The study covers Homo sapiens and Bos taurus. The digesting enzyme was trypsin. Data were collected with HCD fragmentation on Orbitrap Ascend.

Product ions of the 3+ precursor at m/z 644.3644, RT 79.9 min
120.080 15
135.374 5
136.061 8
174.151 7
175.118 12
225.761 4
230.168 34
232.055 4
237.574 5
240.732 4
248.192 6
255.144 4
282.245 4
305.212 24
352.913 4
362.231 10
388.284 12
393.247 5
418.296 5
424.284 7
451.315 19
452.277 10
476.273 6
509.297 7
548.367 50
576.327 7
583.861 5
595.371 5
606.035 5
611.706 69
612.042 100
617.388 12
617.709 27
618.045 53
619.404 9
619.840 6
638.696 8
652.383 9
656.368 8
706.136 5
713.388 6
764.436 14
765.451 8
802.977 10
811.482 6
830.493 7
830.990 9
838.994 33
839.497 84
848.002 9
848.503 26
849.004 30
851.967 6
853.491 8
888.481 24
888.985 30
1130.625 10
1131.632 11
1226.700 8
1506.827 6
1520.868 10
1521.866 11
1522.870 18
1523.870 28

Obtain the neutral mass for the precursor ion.
First m/z − 1.00728, then × 3: 1930.071 Da.

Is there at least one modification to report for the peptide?
Yes, the peptide has a TMTpro tag on the N-terminus, a TMTpro tag on K6, phosphorylation on S7 and a TMTpro tag on K9.

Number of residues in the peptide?
Number of residues: 9.

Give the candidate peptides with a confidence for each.
(tmtpro)-FGFGAK(tmtpro)S(ph)PK(tmtpro)
P(correct): 0.99

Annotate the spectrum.
- p-H3PO4³⁺ isotope, 612.042
- p-H3PO4³⁺, 611.706
- y2, 548.367
- intact tag, 305.212
- y1, 451.315
- immonium F, 120.080
- y3-H3PO4, 617.388
- y4-NH3 isotope, 1131.632
- b1, 452.277
- y4-NH3, 1130.625
- b3, 656.368
- b2, 509.297
- a1, 424.284
- b4, 713.388

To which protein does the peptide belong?
Neuroblast differentiation-associated protein AHNAK (AHNAK, Q09666, Homo sapiens), residues 4980 to 4988; the same sequence is also encoded elsewhere (other genes: 1).